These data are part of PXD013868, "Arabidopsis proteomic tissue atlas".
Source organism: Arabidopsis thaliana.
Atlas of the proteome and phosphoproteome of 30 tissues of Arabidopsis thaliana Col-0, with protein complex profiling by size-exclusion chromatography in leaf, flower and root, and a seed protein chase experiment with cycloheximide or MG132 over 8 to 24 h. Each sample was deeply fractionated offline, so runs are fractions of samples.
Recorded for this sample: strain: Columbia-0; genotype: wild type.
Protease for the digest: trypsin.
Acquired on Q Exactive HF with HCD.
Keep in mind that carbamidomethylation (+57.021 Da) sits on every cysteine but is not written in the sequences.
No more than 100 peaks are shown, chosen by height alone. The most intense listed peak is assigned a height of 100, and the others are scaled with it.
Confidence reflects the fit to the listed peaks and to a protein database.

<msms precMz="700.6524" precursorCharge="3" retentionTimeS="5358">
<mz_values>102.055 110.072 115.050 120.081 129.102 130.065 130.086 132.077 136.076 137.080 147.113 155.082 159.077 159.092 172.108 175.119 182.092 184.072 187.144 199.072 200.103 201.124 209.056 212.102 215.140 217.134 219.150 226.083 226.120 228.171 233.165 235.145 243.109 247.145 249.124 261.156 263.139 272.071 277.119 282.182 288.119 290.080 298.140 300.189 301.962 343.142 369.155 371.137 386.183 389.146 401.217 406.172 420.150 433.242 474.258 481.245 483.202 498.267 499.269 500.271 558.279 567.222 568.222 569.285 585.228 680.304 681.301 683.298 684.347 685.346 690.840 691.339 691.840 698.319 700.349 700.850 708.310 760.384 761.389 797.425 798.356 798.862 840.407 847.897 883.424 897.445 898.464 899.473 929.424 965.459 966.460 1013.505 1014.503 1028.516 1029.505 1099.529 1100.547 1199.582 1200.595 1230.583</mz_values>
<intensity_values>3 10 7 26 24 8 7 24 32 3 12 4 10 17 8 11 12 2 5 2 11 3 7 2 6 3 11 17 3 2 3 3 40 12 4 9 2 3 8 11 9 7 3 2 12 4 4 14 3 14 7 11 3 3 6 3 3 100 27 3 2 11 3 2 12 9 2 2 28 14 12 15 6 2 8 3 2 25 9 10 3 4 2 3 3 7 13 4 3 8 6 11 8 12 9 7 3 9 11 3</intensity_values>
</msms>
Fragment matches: 147.113: y1 +K, 261.156: y2 +N, 433.242: y4 +TA, 760.384: y7 +PTE, 897.445: y8 +H, 558.279: y10 2+ +AF, 1230.583: y11 +D, 798.356: y13 2+ +FW[Dioxidation], 847.897: y14 2+ +V, 929.424: y15 2+ +Y, 243.109: b2 +NQ, 406.172: b3 +Y, 129.102: y1-H2O, 130.086: y1-NH3, 226.083: b2-NH3, 389.146: b3-NH3, 102.055: imm. E, 110.072: imm. H, 120.081: imm. F, 136.076: imm. Y, 159.092: imm. W, 137.080: imm. Y iso1, 761.389: y7 iso1, 798.862: y13 2+ iso1
Proposed peptide: NQYVFW[Dioxidation]DAFHPTETANK (good, 85%)
Monoisotopic mass: 2098.9385 Da
Error: -1.5 ppm
Explained intensity: 30%
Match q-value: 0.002
Measured neutral mass: 2098.935 Da
Order not shown by the fragments: N1-Q2, F5-W6, A8-F9, P11-E13, T14-A15